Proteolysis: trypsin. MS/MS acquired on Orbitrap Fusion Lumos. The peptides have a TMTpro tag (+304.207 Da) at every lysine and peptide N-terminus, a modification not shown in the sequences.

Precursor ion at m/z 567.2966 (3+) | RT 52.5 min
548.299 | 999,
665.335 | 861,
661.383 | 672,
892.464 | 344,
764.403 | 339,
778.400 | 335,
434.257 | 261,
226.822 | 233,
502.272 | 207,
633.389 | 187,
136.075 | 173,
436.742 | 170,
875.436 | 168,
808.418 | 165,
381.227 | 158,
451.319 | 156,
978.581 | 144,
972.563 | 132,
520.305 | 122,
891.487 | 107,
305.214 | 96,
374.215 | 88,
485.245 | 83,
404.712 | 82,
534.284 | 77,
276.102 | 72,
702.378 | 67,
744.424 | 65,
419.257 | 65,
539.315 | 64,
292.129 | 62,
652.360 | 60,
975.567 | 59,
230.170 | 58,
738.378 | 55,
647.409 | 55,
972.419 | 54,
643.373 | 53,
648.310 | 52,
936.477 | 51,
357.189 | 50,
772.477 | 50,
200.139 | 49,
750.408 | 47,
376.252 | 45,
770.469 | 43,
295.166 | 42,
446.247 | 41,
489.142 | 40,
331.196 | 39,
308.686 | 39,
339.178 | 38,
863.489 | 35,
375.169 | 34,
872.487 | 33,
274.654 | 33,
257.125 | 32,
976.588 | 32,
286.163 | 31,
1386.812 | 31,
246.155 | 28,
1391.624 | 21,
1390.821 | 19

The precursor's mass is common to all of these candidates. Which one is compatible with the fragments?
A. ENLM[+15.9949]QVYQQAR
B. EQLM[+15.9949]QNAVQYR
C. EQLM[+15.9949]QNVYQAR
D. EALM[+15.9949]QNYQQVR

Which one? A, ENLM[+15.9949]QVYQQAR.

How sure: 99%
Fragment assignments: imm(Y) at 136.08, y2 at 246.16, internal-QQ at 257.13, internal-M[+15.9949]Q at 276.10, internal-YQ at 292.13, tag ion at 305.21, y3-NH3 at 357.19, y3 at 374.22, internal-NLM[+15.9949] at 375.17, b1 at 434.26, y4-NH3 at 485.25, y4 at 502.27, a2 at 520.31, b2 at 548.30, a3 at 633.39, b3-H2O at 643.37, y5-NH3 at 648.31, b3 at 661.38, y5 at 665.34, b4-CH4SO at 744.42, y6 at 764.40, b4 at 808.42, y7-NH3 at 875.44, y7 at 892.46, b5 at 936.48